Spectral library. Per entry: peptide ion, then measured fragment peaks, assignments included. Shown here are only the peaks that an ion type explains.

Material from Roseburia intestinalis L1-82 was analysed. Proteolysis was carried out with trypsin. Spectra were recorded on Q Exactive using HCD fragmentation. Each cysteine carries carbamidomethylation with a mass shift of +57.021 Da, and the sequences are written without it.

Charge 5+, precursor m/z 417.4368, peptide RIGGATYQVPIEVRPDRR
#1 [157.108, 13] (y1-H2O)
#2 [175.119, 100] (y1)
#3 [183.149, 50] (internal PI-CO)
#4 [197.128, 13] (internal VP)
#5 [200.139, 46] (internal QV-CO)
#6 [211.144, 13] (internal PI)
#7 [215.139, 28] (internal IE-CO)
#8 [228.134, 9] (internal QV)
#9 [243.134, 9] (internal IE)
#10 [292.129, 31] (internal YQ)
#11 [313.209, 8] (y2-H2O)
#12 [331.220, 25] (y2)
#13 [356.241, 9] (a4)
#14 [379.888, 55] (y9 3+)
#15 [384.235, 51] (b4)
#16 [390.732, 13] (y6-H2O 2+)
#17 [399.739, 15] (y6 2+)
#18 [427.277, 61] (a5)
#19 [455.275, 67] (b5)
#20 [464.260, 39] (y7 2+)
#21 [511.797, 25] (y8-H2O 2+)
#22 [520.802, 38] (y8 2+)
#23 [528.325, 38] (a6)
#24 [538.310, 49] (b6-H2O)
#25 [556.320, 69] (b6)
#26 [560.323, 56] (y9-H2O 2+)
#27 [569.328, 84] (y9 2+)
#28 [618.861, 9] (y10 2+)
#29 [674.378, 8] (y11-NH3 2+)
#30 [691.389, 12] (a7)
#31 [701.370, 10] (b7-H2O)
#32 [719.382, 10] (b7)
#33 [829.432, 8] (b8-H2O)
#34 [847.445, 10] (b8)
Probability: 0.99